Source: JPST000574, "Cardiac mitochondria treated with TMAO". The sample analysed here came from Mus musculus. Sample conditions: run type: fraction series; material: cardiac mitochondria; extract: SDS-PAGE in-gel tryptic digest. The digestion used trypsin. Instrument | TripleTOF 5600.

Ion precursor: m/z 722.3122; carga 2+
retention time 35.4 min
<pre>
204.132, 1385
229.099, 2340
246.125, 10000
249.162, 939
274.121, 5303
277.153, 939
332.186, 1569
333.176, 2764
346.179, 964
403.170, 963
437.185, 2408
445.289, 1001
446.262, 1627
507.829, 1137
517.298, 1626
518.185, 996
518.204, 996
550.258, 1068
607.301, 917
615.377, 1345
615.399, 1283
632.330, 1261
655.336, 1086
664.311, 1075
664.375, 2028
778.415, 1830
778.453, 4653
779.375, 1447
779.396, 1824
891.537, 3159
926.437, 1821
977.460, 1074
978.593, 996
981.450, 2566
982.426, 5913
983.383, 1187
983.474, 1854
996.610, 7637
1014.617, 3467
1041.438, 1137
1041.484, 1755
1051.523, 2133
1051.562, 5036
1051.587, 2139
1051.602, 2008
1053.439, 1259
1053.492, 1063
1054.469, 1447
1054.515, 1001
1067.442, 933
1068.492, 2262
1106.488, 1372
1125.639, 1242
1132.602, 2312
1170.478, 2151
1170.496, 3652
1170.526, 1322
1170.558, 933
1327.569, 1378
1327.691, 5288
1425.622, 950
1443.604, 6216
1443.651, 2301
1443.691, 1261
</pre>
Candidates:
1) C(cam)LEDM(ox)FDALEGK (prob. 99%)
Modified residues: carbamidomethylation on C1 and oxidation on M5
Intensity explained: 30%
Cleavages seen: 9 of 11
Organism: Mus musculus
Stretches of unproven order: C1-L2, G11-K12
Peak labels:
| m/z | ion |
|---|---|
| 204.132 | y2 |
| 333.176 | y3 |
| 446.262 | y4 |
| 517.298 | y5 |
| 632.330 | y6 |
| 779.396 | y7 |
| 926.437 | y8 |
| 1041.438 | y9 |
| 1170.496 | y10 |
| 274.121 | b2 |
| 403.170 | b3 |
| 518.185 | b4 |
| 977.460 | y9-CH4SO |
| 246.125 | a2 |
| 1443.604 | p |